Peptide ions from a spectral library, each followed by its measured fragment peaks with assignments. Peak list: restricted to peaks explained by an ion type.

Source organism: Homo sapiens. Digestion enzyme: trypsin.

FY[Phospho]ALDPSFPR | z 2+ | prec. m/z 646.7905
391.1056, 36% b2
462.1414, 35% b3
506.2722, 6% y4
575.2238, 17% b4
603.3270, 100% y5
638.2859, 7% precursor-NH3++
690.2590, 21% b5
718.3522, 6% y6
831.4434, 10% y7
902.4727, 25% y8
Conf.: very high